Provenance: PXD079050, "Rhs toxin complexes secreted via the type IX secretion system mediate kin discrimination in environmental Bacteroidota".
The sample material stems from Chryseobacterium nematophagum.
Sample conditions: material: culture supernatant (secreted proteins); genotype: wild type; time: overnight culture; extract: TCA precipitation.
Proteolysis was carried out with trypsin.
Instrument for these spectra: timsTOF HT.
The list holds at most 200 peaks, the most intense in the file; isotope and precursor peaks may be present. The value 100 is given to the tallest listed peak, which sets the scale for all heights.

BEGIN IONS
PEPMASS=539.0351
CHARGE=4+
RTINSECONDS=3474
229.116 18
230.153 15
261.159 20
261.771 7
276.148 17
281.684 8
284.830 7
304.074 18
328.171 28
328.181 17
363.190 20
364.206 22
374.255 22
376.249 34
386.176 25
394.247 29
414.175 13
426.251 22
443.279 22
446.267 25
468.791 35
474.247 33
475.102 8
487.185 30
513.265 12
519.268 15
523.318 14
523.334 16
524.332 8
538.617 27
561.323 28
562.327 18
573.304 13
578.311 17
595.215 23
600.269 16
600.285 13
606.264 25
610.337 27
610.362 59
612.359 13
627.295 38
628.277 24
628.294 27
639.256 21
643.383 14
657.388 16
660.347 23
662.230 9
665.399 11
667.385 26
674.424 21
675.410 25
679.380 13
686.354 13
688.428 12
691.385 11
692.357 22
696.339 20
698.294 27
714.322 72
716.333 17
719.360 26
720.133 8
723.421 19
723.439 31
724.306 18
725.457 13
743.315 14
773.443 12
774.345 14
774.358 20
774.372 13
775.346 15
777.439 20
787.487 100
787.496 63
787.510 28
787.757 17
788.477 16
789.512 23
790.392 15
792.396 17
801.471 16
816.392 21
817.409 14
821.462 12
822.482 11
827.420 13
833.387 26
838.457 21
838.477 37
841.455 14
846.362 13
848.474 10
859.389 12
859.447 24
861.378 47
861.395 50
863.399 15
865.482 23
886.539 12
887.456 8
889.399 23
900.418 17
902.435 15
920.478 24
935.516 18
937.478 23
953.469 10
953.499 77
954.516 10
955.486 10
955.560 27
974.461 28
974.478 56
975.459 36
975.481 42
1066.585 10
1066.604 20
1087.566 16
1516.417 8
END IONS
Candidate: LSDFHINFILDDISFKTK
Conf.: firm
Calculated monoisotopic mass: 2152.1205 Da
Error: -4.2 ppm
Intensity explained: 16%
Cleavages seen: 10 of 17
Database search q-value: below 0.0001
Measured neutral mass: 2152.111 Da
Order taken from the database: L1-H5, I6-N7, K16-K18
Peak identities: y3 376.249 | y4 523.318 | y5 610.362 | y6 723.439 | y7 838.457 | y8 953.499 | y9 1066.585 | y13^2 777.439 | b5 600.285 | b7 827.420 | b8 974.478 | b9 1087.566 | y2-H2O 230.153 | b8 isotope 975.481